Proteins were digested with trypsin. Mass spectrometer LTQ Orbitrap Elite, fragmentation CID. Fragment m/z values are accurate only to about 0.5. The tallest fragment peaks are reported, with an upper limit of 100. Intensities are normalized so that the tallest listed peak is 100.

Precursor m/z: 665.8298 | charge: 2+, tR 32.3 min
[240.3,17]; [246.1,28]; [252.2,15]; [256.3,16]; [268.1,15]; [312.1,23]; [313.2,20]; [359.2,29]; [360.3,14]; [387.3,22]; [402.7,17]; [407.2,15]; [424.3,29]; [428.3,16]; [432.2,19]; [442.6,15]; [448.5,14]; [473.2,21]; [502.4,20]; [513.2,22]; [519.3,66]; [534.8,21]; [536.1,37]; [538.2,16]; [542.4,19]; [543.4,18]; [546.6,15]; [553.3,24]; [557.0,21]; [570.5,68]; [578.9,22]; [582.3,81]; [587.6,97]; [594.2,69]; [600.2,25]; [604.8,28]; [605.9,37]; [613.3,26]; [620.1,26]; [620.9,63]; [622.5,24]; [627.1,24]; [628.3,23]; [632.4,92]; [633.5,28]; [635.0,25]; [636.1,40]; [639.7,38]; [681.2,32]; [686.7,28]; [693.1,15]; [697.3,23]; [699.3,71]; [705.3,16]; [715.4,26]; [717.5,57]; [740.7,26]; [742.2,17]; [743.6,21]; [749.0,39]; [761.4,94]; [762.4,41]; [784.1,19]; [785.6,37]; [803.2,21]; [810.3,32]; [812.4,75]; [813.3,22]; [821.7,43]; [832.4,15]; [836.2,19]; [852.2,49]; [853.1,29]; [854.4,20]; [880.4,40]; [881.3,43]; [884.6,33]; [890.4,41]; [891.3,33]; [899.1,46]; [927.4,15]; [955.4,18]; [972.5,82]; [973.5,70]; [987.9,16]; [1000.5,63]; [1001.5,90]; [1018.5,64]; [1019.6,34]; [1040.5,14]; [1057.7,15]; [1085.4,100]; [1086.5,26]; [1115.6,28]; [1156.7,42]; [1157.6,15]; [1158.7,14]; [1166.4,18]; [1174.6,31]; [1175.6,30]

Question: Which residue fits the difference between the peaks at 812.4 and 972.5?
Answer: The match is cysteine (C) with carbamidomethylation: gap 160.1, residue mass 160.0.

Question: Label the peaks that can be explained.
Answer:
- y2 +AR, 246.1
- y3 +L, 359.2
- y4 +C(cam), 519.3
- y5 +L, 632.4
- y6 +E, 761.4
- y7 +E, 890.4
- y8 +Q, 1018.5
- y9 +R, 1174.6
- b5, 699.3
- b6 +L, 812.4
- b7 +C(cam), 972.5
- b4-NH3, 553.3
- b7-NH3, 955.4
- y5 13C, 633.5
- y6 13C, 762.4
- b6 13C, 813.3
- y8 13C, 1019.6

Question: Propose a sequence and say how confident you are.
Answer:
- (fo)-QRQEELC(cam)LAR [probable]